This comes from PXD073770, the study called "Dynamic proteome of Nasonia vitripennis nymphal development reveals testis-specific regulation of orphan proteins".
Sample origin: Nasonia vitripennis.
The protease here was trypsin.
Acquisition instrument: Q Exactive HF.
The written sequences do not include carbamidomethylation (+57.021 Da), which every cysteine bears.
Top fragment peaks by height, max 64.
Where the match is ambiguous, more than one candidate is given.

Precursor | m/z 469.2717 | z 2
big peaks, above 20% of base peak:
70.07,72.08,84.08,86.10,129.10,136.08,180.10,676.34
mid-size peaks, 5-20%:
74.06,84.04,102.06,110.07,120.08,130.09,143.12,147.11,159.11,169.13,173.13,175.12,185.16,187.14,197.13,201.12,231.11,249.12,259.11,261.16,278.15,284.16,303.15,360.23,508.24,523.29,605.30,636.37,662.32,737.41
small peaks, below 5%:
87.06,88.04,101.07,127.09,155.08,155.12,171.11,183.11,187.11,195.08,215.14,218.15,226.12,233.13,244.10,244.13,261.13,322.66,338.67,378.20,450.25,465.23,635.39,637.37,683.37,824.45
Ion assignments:
147.11: y1+ +K
261.16: y2+ +N
360.23: y3+ +V
523.29: y4+ +Y
636.37: y5+ +L
737.41: y6+ +T
824.45: y7+ +S
201.12: b2+ +LS
129.10: y1-H2O+
130.09: y1-NH3+
244.13: y2-NH3+
183.11: b2-H2O+
284.16: b3-H2O+
173.13: a2+
187.14: TL-CO internal
197.13: TL-H2O internal
215.14: TL internal
378.20: TLY internal
465.23: STLY internal
72.08: imm(V)
74.06: imm(T)
84.08: imm(K-NH3)
86.10: imm(L/I)
87.06: imm(N)
136.08: imm(Y)
Putative peptide: LSTLYVNK (prob. 0.99)
Elemental formula: C43H72N10O13 | Calculated mass: 936.5280 Da | Share of listed intensity explained: 54% | Backbone bonds with an ion: 7 of 7 | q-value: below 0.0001 | Source protein: Ubiquitin carboxyl-terminal hydrolase 47 (A0A7M7QBM2) | Position in protein: 1071-1078